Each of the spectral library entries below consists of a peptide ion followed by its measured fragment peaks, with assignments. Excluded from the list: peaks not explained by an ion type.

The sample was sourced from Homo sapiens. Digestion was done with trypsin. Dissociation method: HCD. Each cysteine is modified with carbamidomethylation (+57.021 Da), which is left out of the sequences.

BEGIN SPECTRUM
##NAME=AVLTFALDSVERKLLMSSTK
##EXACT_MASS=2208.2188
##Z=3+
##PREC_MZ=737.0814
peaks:
120.081,393 [imm(F)]
129.103,384 [y1-H2O]
143.118,5945 [a2]
147.113,234 [y1]
171.113,5660 [b2]
187.144,1071 [int(LT-CO)]
197.129,669 [int(LT-H2O)]
215.139,1717 [int(LT)]
219.113,279 [int(FA)]
284.197,1406 [b3]
320.162,352 [int(TFA)]
335.193,639 [y3]
367.234,774 [b4-H2O]
385.244,1147 [b4]
422.225,1036 [y4]
433.246,235 [int(LTFA)]
514.302,308 [b5-H2O]
532.317,264 [b5]
553.267,569 [y5]
666.353,1045 [y6]
680.385,562 [y18³⁺]
680.715,887 [y18³⁺ isotope]
689.888,2758 [y12²⁺]
731.412,1068 [precursor-NH3³⁺]
747.405,1719 [y13²⁺]
803.947,3185 [y14²⁺]
830.464,326 [y15-H2O²⁺]
830.959,768 [y15-NH3²⁺]
831.467,926 [b8]
839.465,6054 [y15²⁺]
903.997,232 [y16-H2O²⁺]
904.491,372 [y16-NH3²⁺]
913.000,7276 [y16²⁺]
913.503,9042 [y16²⁺ isotope]
954.513,1060 [y17-H2O²⁺]
963.525,10000 [y17²⁺]
1011.058,895 [y18-H2O²⁺]
1011.566,1578 [y18-H2O²⁺ isotope]
1020.069,7468 [y18²⁺]
END SPECTRUM
Probability correct: 99%

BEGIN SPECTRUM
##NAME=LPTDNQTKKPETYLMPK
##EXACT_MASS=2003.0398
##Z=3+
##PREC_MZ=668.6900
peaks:
129.103,2913 [y1-H2O]
147.114,643 [y1]
171.113,310 [int(PT-CO)]
183.150,1413 [a2]
199.108,617 [int(PT)]
211.145,829 [b2]
226.156,1608 [y2-H2O]
230.152,276 [int(TK)]
244.166,6748 [y2]
314.135,355 [int(PTD)]
328.150,277 [int(PET)]
375.207,992 [y3]
489.754,2018 [y8²⁺]
513.783,322 [b9²⁺]
514.283,345 [b9²⁺ isotope]
553.802,610 [y9²⁺]
604.303,351 [int(PETYL)]
630.995,10000 [y16³⁺]
657.289,391 [int(PTDNQT)]
662.686,338 [precursor-H2O³⁺]
735.341,639 [int(PETYLM)]
752.403,888 [y6]
758.883,719 [b13²⁺]
789.421,1130 [y13²⁺]
815.427,732 [b14²⁺]
846.940,1509 [y14²⁺]
880.951,818 [b15²⁺]
881.459,1152 [b15²⁺ isotope]
888.455,656 [y15-H2O²⁺]
897.461,4137 [y15²⁺]
937.472,602 [y16-NH3²⁺]
945.987,3635 [y16²⁺]
946.487,4644 [y16²⁺ isotope]
978.495,3846 [y8]
1106.582,287 [y9]
END SPECTRUM
Probability correct: 99%